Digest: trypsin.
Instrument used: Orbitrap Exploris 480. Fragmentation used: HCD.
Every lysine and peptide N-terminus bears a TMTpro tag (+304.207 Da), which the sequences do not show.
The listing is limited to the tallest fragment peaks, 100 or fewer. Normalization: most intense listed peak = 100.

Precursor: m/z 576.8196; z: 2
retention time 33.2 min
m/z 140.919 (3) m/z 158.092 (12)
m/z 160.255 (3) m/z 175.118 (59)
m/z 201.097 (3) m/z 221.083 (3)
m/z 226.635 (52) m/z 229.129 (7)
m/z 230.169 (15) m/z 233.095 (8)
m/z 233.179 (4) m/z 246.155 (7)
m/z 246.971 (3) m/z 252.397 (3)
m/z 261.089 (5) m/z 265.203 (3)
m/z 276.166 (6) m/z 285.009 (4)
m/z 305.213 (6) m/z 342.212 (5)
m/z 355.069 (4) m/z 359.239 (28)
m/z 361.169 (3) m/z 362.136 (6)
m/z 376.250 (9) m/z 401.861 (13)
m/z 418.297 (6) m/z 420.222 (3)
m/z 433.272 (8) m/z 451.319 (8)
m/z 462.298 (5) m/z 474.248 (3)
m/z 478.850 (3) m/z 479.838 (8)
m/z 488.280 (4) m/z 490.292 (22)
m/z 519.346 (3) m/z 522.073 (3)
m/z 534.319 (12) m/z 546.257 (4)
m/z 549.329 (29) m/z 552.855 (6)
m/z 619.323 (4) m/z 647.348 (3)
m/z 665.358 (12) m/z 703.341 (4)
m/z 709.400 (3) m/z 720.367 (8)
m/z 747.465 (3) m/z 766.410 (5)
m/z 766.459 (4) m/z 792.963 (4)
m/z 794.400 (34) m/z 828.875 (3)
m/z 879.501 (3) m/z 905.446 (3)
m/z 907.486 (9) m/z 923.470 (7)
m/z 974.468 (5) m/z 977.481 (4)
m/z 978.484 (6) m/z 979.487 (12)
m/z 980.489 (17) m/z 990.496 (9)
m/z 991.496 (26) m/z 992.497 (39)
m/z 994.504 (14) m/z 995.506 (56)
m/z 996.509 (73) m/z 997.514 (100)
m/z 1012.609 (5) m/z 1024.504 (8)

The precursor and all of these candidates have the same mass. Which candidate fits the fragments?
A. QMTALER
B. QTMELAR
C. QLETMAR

B, sequence QTMELAR. For the b and y ions, the match counts are 5 for A, 11 for B and 5 for C.

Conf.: very high, 99%
Peaks accounted for: y_1 at 175.118, b_4 at 794.400, y_3 at 359.239, y_1-NH3 at 158.092, b_3 at 665.358, b_2 at 534.319, b_5 at 907.486, y_6 at 720.367, b_1 at 433.272, y_2-NH3 at 229.129, y_2 at 246.155, int(TME) at 362.136, cleaved tag at 305.213, y_3-NH3 at 342.212, a_4 at 766.410, y_4 at 488.280, y_6-NH3 at 703.341, y_5 at 619.323, b_3-H2O at 647.348